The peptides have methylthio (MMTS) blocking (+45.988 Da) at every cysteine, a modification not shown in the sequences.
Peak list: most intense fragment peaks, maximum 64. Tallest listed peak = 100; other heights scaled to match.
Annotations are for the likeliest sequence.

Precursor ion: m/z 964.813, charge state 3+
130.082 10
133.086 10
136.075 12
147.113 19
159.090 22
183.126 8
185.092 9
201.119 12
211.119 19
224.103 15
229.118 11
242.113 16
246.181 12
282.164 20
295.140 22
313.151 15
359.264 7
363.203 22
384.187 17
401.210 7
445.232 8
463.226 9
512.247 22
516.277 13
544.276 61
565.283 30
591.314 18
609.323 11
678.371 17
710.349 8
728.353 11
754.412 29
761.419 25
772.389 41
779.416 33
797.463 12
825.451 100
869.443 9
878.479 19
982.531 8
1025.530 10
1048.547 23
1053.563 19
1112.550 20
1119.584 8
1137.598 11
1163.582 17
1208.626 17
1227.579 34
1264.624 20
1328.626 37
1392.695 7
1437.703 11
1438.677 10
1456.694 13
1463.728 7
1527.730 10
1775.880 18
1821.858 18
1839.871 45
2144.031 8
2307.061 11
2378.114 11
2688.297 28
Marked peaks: 147.113 is y1+ +K, 878.479 is y7+, 1025.530 is y8+ +F, 1112.550 is y9+ +S, 1227.579 is y10+ +N[Deamidated], 1264.624 is y23++
Best hit: QVHPDIGISSKAMGIMN[Deamidated]SFINDIFEK
Confidence: 0.60
Observed mass: 2891.417 Da

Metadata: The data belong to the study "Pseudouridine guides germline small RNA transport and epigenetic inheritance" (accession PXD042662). Origin (species): Arabidopsis thaliana. The sample: extract: anti-GFP immunoprecipitation. The sample was digested using trypsin. Instrument used: Orbitrap Exploris 480.